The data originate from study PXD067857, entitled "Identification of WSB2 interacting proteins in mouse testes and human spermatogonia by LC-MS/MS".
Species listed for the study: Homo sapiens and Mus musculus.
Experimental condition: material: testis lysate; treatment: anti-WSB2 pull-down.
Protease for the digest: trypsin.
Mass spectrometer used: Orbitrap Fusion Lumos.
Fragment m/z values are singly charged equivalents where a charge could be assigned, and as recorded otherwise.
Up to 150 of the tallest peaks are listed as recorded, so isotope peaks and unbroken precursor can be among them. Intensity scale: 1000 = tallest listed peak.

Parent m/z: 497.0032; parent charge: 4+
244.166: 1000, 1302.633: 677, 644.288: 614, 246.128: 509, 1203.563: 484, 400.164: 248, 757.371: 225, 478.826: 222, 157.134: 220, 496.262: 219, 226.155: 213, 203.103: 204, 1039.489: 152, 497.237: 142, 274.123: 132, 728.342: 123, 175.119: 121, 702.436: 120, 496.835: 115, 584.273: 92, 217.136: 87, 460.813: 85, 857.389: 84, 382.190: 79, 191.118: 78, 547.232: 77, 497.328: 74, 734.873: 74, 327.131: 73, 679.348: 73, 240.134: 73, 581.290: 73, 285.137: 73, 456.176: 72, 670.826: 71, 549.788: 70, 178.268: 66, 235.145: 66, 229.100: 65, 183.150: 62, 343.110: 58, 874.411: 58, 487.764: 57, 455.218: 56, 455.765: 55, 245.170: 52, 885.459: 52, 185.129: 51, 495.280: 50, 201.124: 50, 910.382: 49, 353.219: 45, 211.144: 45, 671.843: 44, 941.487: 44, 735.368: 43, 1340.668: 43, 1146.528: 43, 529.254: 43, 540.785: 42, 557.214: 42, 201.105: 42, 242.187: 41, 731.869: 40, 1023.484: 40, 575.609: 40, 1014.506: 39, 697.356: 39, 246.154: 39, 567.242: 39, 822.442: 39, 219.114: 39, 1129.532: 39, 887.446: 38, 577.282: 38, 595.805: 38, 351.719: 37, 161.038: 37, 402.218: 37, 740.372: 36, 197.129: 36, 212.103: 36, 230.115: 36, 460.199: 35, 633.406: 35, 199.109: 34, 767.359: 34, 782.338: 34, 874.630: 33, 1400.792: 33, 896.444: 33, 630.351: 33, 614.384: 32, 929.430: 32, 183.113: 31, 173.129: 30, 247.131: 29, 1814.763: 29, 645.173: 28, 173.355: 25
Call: C[Carbamidomethyl]IKPNDEKLPFHFDPK
How sure: 0.99
Formula: C91H137N23O25S
Calculated monoisotopic mass: 1983.9877 Da
Explained intensity: 41%
Bonds covered: 8 of 15
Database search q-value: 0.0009
Neutral mass: 1983.984 Da
Fragment matches: 244.166 -> y2 | 644.288 -> internal PFHFD | 246.128 -> a2 | 400.164 -> internal HFD | 226.155 -> y2-H2O | 274.123 -> b2 | 728.342 -> b6 | 584.273 -> internal PNDEK | 857.389 -> b7 | 382.190 -> internal PFH | 547.232 -> internal FHFD | 734.873 -> y12-H2O²⁺ | 327.131 -> internal PND | 581.290 -> b14³⁺ | 456.176 -> internal PNDE | 549.788 -> b9²⁺ | 245.170 -> y2 iso1 | 671.843 -> b11²⁺ | 735.368 -> y12-H2O²⁺ iso1 | 529.254 -> internal PFHF | 540.785 -> b9-H2O²⁺ | 731.869 -> b12-NH3²⁺ | 697.356 -> internal PNDEKL | 887.446 -> y7 | 402.218 -> b3 | 740.372 -> b12²⁺ | 247.131 -> a2 iso1